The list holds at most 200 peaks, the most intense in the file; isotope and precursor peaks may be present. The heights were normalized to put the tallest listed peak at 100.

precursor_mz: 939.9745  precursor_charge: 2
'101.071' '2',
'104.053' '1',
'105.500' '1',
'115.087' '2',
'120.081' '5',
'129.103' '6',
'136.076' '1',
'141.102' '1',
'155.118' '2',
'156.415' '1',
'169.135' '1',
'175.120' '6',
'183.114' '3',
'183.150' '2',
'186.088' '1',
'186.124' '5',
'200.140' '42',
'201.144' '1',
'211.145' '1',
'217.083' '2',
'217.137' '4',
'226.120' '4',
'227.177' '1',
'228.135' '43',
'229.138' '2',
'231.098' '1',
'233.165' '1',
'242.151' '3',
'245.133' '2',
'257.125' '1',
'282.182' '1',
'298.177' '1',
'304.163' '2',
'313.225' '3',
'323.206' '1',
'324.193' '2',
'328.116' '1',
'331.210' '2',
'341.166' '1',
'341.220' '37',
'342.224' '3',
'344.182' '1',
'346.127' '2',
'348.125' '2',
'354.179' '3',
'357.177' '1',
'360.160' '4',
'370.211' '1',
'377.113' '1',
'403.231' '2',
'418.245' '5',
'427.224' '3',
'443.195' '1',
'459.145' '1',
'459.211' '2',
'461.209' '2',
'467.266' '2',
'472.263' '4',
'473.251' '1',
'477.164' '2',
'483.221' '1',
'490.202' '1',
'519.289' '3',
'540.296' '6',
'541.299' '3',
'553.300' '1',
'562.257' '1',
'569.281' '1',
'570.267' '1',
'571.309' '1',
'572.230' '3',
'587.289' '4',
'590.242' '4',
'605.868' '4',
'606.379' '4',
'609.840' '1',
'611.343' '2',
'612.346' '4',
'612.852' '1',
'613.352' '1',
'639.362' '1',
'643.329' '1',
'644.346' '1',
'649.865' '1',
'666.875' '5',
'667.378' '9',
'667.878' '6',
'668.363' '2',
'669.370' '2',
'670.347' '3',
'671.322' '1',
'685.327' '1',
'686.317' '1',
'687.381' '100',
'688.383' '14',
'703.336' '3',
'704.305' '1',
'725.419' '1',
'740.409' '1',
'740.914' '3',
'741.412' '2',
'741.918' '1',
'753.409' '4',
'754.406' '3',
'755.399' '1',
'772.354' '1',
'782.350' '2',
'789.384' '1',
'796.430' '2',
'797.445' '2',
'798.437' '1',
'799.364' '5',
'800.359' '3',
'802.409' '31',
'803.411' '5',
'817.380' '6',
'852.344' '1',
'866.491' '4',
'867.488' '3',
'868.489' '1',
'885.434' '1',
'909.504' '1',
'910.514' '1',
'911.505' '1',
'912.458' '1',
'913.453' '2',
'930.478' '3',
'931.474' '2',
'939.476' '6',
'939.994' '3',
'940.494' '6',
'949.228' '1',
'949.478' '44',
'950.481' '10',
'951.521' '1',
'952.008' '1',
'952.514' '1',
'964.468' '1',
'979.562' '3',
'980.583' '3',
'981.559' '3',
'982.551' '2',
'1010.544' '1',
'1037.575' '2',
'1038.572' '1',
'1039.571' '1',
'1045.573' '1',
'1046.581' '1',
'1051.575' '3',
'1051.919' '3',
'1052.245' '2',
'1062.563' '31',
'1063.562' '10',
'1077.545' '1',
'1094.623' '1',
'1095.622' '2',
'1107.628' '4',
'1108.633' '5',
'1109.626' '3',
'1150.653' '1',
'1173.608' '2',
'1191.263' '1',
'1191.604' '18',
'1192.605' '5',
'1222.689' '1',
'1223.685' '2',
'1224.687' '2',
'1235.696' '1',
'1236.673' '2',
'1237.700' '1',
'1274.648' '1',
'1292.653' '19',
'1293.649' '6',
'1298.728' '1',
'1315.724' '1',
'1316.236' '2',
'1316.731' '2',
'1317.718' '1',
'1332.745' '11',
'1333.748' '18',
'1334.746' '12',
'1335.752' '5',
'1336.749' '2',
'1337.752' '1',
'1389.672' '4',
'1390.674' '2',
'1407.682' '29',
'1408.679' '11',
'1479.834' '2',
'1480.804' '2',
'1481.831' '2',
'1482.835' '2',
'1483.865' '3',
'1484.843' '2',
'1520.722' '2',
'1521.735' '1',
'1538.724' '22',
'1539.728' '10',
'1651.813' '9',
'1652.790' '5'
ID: NILMDTELFDPATSGVR
Confidence in the match: 50%
Alternative assignments: NLLMDTELFDPATSGVR (prob. 50%)
Mass alone cannot separate the I and L versions.
Assignments (top candidate): 104.053 (imm(M)), 120.081 (imm(F)), 175.120 (y1), 200.140 (a2), 201.144 (a2+i), 217.083 (DT internal), 217.137 (LM-CO internal), 227.177 (IL internal), 228.135 (b2), 229.138 (b2+i), 231.098 (TE internal), 245.133 (LM internal), 313.225 (a3), 323.206 (b3-H2O), 324.193 (b3-NH3), 328.116 (DTE-H2O internal), 331.210 (y3), 341.220 (b3), 342.224 (b3+i), 344.182 (TEL internal), 346.127 (DTE internal), 348.125 (MDT internal), 357.177 (PATS internal), 360.160 (LMD internal), 418.245 (y4), 459.211 (DTEL internal), 461.209 (LMDT internal), 472.263 (b4), 477.164 (MDTE internal), 519.289 (y5), 569.281 (b5-H2O), 570.267 (b5-NH3), 587.289 (b5), 687.381 (y7), 688.383 (y7+i), 789.384 (a7), 799.364 (b7-H2O), 802.409 (y8), 803.411 (y8+i), 817.380 (b7), 912.458 (b8-H2O), 949.478 (y9), 950.481 (y9+i), 1062.563 (y10), 1063.562 (y10+i), 1191.604 (y11), 1192.605 (y11+i), 1274.648 (y12-H2O), 1292.653 (y12), 1293.649 (y12+i), 1389.672 (y13-H2O), 1390.674 (y13-H2O+i), 1407.682 (y13), 1408.679 (y13+i), 1520.722 (y14-H2O), 1521.735 (y14-H2O+i), 1538.724 (y14), 1539.728 (y14+i), 1651.813 (y15)
Looks chimeric with: GKPLSELAGQLQLFPQQLINVHVER [z=3] - 186.124 (b2), 304.163 (y2), 403.231 (y3), 639.362 (y5), 725.419 (b7), 753.409 (y6), 866.491 (y7), 1094.623 (b11), 1107.628 (y9), 1222.689 (b12), 1235.696 (y10), 1332.745 (y11), 1482.835 (b14)

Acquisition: The study's record names Nitratidesulfovibrio vulgaris str. Hildenborough and Methanococcus maripaludis S2. Conditions of this sample: material: whole cells; medium: CCMA medium, anaerobic, 37 °C; time: stationary phase. Proteolysis was carried out with trypsin. Instrument: Orbitrap Exploris 480; fragmentation: HCD.